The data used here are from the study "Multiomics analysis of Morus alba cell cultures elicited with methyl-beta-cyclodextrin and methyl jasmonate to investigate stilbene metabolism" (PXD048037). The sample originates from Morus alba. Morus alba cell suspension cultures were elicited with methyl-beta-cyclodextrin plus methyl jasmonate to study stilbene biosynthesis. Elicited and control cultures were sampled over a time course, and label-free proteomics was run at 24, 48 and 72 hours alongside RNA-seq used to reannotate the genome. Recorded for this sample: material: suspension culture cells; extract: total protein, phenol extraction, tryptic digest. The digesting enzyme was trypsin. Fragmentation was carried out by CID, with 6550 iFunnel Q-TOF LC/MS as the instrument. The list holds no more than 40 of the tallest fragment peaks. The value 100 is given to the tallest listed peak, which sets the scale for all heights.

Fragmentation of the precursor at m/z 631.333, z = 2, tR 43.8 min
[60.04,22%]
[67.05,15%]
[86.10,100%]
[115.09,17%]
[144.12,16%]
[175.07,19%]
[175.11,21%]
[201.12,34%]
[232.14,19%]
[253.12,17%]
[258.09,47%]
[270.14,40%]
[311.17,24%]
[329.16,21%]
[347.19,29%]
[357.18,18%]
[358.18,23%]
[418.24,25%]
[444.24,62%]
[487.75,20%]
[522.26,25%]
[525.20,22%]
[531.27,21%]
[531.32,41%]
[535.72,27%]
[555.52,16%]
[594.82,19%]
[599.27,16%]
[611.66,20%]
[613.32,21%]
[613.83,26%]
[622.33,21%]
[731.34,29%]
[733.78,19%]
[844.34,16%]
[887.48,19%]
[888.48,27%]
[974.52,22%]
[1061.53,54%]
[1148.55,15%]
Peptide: LSSSPC(cam)VLVSGR (99%)
Mods: carbamidomethylation on C6
Elemental formula: C52H92N16O18S
Calculated monoisotopic mass: 1260.6496 Da
Bond coverage: 7 of 11
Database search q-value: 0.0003
Measured neutral mass: 1260.651 Da
Peak assignments: 60.04 imm(S); 86.10 imm(L/I); 175.07 int(SS); 201.12 b2+; 232.14 y2+; 270.14 b3-H2O+; 357.18 b4-H2O+; 418.24 y4+; 444.24 y8++; 487.75 y9++; 522.26 y10-H2O++; 531.27 y10++; 531.32 y5+; 622.33 prec-H2O++; 731.34 b7+; 887.48 y8+; 974.52 y9+; 1061.53 y10+; 1148.55 y11+